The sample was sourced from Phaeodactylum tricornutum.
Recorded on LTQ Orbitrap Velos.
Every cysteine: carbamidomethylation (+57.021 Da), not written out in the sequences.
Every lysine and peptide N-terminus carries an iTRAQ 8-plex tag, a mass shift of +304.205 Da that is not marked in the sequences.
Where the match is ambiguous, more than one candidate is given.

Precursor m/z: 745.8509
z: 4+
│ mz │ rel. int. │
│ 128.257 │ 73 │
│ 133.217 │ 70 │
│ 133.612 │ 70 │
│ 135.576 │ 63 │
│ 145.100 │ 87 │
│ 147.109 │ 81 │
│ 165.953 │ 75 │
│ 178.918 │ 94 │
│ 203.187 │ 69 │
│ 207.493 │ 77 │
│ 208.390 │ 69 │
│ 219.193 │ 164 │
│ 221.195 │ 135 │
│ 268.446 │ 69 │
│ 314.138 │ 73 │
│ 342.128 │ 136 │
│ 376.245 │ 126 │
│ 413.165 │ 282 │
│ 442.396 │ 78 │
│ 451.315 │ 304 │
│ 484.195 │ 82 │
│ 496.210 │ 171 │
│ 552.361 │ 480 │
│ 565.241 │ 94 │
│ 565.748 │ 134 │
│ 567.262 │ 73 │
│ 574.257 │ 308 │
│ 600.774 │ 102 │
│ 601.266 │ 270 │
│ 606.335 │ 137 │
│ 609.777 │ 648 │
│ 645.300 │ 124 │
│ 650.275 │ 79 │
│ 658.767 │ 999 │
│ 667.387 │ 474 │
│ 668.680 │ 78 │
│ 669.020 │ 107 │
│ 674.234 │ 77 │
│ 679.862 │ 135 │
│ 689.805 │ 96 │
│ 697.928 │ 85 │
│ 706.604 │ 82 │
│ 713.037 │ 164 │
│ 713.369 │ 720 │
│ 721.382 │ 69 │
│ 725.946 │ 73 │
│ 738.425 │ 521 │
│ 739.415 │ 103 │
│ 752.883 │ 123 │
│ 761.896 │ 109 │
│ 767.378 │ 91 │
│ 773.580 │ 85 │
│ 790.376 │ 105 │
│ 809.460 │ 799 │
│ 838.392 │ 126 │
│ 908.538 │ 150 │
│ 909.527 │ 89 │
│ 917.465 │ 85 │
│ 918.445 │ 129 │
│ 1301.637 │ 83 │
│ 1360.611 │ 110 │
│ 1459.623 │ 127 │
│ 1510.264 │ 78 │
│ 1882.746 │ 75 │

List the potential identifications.
ATEDS[Phospho]QDNAAAPDEATTVAADTK (prob. 99%)

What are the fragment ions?
y5: 809.460
y11(2+): 713.369
y4: 738.425
y2: 552.361
y3: 667.387
y1: 451.315
internal APDE: 413.165
y6: 908.538
b3: 606.335
internal PDE: 342.128
b6-98: 918.445
b1: 376.245
y12-18(2+): 752.883
b11-98: 1360.611
y12(2+): 761.896
b5-98: 790.376
y6+i: 909.527

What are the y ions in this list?
y1, y2, y3, y4, y5, y6, y11 and y12.